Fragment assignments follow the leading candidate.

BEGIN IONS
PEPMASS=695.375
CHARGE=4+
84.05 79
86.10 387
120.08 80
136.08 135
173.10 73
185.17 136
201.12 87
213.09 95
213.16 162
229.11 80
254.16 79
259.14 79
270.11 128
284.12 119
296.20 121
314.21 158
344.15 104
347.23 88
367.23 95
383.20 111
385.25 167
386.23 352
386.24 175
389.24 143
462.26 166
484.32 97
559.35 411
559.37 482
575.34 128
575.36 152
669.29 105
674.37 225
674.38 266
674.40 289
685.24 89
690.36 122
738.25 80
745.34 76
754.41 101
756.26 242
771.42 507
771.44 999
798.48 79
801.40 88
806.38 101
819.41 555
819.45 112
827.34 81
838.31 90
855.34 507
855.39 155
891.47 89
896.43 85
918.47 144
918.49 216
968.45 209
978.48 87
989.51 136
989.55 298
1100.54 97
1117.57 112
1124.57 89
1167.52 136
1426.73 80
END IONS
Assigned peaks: 389.24 y3 +LTR; 559.35 y5 +GI; 674.38 y6 +D; 771.44 y7 +P; 386.23 y7^2; 819.45 y15^2; 213.16 b2 +LV; 314.21 b3 +T; 385.25 b4 +A; 484.32 b5 +V; 259.14 y2-NH3; 754.41 y7-NH3; 367.23 b4-H2O; 185.17 a2; 86.10 imm(L/I); 120.08 imm(F)
Call: LVTAVSNNTIQVHTFPEGVPDGILTR (90%)
PTMs: none
Molecular formula: C123H200N34O39
Monoisotopic mass: 2777.4712 Da
Source protein: WD repeat and HMG-box DNA-binding protein 1 (WDHD1, O75717)
Species: Homo sapiens
Precursor neutral mass: 2777.471 Da
Order taken from the database: L1-V2, S6-Q11, V12-V19, G22-I23, L24-R26

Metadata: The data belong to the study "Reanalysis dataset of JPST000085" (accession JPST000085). The sample originates from Homo sapiens. Digestion enzyme: trypsin. Measurements were performed with TripleTOF 5600 as the instrument.